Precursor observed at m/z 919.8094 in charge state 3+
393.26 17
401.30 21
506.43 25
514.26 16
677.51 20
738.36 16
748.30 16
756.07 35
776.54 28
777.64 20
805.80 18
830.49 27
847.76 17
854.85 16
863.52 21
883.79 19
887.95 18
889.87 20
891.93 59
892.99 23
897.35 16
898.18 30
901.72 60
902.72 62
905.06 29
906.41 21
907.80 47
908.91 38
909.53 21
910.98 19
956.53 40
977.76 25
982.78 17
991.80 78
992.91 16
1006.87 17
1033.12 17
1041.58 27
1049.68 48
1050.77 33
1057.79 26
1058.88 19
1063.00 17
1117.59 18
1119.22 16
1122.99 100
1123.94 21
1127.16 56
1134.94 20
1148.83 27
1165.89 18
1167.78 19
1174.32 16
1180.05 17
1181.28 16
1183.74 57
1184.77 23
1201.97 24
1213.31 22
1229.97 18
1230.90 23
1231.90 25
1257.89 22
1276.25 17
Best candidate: ASELIYVAEGTISAGFVDTNNVLFAR, 99%
Mods: none
Share of listed intensity explained: 32%
Protein: Germin-like protein (SELMODRAFT_272356, D8TF57)
Protein positions: 111-136
Observed mass: 2756.406 Da
Annotation: y3+ at 393.26; y4+ at 506.43; y9+ at 1049.68; y10+ at 1148.83; y14++ at 756.07; y17++ at 891.93; y19++ at 991.80; y21++ at 1122.99; b4+ at 401.30; b5+ at 514.26; b6+ at 677.51; b7+ at 776.54; b8+ at 847.76; b16++ at 805.80; b23-H2O++ at 1174.32; y9+ 13C at 1050.77

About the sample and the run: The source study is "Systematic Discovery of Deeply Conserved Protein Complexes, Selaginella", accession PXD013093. Organism of origin: Selaginella moellendorffii. Sample details: run type: fraction series; material: green tissue; extract: native protein extract, size exclusion chromatography; fraction: SEC fraction 12. The protein sample was treated with trypsin for digestion. Mass spectrometer: Orbitrap Fusion Lumos. Expect fragment mass errors of up to 0.5 m/z.